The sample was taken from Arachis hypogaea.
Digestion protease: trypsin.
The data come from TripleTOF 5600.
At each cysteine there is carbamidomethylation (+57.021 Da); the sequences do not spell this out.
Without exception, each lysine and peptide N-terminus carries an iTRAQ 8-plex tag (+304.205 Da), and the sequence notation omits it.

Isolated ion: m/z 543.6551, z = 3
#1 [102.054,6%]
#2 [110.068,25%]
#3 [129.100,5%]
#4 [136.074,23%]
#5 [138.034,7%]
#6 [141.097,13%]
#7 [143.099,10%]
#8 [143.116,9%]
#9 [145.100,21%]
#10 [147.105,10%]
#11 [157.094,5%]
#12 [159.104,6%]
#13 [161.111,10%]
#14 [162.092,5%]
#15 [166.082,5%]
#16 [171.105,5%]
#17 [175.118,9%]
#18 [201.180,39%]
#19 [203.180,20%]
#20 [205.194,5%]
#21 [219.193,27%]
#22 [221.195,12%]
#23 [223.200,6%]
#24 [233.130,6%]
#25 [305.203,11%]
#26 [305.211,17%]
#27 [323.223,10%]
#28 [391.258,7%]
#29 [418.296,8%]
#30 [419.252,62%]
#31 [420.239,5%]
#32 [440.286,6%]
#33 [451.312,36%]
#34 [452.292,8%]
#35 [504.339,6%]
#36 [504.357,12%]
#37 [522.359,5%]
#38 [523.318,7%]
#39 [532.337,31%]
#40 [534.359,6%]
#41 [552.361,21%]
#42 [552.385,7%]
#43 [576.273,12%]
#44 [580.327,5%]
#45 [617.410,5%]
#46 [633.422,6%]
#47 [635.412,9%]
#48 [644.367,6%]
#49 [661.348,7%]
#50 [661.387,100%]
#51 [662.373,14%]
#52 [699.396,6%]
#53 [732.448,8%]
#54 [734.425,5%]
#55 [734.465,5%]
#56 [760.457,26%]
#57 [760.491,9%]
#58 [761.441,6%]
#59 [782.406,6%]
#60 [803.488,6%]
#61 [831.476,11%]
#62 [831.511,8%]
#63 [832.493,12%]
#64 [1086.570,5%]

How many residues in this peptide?
The peptide has 9 residues.

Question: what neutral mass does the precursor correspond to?
1627.943 Da, the result of (m/z minus 1.00728) times 3.

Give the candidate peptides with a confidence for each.
NIEVAVM[Oxidation]TK, probability 99%

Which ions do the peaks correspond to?
102.054	immonium E
305.211	cleaved tag
391.258	a1
419.252	b1
451.312	y1
504.339	a2
532.337	b2
534.359	y2-H2O
552.361	y2
644.367	b3-NH3
661.387	b3
699.396	y3
732.448	a4
734.465	y4-CH4SO
760.457	b4
803.488	a5
831.476	b5

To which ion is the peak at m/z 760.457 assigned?
That's b4 at m/z 760.457, in other words the first 4 residues (NIEV), charge 1+.

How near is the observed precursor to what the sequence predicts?
The deviation from the calculated m/z of 543.6549 is +0.4 ppm.